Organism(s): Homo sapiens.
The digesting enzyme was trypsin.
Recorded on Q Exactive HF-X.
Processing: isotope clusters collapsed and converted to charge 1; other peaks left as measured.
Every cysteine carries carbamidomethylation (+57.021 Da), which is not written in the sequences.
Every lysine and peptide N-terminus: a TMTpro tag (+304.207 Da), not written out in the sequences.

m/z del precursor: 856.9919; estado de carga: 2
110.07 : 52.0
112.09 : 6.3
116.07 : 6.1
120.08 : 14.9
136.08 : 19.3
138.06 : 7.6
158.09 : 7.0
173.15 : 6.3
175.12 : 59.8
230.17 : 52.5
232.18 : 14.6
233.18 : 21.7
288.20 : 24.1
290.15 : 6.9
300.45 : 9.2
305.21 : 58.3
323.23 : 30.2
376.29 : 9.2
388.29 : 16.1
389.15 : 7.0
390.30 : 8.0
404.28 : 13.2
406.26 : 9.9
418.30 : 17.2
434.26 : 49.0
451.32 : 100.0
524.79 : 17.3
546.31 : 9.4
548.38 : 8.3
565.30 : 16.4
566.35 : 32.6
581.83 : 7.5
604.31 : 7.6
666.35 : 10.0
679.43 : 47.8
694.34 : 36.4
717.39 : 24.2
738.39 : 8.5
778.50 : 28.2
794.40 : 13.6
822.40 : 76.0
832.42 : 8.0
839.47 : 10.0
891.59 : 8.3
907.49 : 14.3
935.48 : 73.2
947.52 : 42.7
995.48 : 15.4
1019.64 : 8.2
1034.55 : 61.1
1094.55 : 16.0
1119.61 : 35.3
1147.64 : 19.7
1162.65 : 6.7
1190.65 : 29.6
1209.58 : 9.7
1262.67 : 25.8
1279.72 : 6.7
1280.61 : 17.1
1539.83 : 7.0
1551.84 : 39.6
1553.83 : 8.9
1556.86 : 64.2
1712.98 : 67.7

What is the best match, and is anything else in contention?
1. EMEQLVLDK	confident, 99%

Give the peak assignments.
305.21  intact tag
389.15  internal MEQ
406.26  a1
434.26  b1
451.32  y1
565.30  b2
566.35  y2
666.35  a3
679.43  y3
694.34  b3
778.50  y4
794.40  a4
822.40  b4
891.59  y5
907.49  a5
935.48  b5
1019.64  y6
1034.55  b6
1147.64  b7
1262.67  b8
1279.72  y8
1712.98  prec

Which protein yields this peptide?
Synapse-associated protein 1 (SYAP1, Q96A49), residues 293 to 301.

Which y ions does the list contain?
y1, y2, y3, y4, y5, y6 and y8.

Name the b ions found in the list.
b1, b2, b3, b4, b5, b6, b7 and b8.